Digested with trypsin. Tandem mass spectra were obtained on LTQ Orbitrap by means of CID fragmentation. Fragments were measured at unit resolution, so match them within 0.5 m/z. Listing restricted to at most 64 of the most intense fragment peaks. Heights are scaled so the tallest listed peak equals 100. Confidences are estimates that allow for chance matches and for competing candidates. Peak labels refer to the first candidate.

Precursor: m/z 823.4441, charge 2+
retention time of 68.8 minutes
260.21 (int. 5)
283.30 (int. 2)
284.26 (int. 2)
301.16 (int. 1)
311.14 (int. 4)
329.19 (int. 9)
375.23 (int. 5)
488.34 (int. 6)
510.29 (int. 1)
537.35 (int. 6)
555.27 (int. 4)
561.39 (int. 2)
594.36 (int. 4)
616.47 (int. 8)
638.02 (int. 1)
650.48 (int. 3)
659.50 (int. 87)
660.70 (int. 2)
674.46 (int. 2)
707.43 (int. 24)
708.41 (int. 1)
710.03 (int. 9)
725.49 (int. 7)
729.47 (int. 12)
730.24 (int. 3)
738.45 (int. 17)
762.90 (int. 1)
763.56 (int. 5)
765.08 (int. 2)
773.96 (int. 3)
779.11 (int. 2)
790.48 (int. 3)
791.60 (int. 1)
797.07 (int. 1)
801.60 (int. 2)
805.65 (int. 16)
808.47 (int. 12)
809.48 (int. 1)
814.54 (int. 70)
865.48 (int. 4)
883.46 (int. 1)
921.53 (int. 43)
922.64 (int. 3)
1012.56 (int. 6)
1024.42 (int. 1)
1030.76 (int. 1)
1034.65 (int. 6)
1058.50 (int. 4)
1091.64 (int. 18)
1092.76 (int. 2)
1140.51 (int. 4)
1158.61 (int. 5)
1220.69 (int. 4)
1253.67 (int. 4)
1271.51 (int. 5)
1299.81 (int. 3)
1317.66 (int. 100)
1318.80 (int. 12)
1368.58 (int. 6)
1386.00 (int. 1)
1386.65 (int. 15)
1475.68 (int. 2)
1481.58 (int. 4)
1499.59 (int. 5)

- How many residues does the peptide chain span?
  It has 16 residues.

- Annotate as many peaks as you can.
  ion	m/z
y_2	260.21
y_3	375.23
y_4	488.34
y_5	616.47
y_6	763.56
y_8	921.53
y_9	1034.65
y_10	1091.64
b_6	555.27
b_8	725.49
b_10	883.46
b_12	1158.61
b_14	1386.65
b_7-H2O	594.36
b_8-H2O	707.43
b_9-H2O	808.47
b_10-H2O	865.48
b_11-H2O	1012.56
b_12-H2O	1140.51
b_13-H2O	1253.67
b_14-H2O	1368.58
prec-H2O²⁺	814.54
b_9-H2O 13C	809.48
y_8 13C	922.64
y_10 13C	1092.76

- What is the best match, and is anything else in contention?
  1) IAGTPDGITGFQLDLK (firm)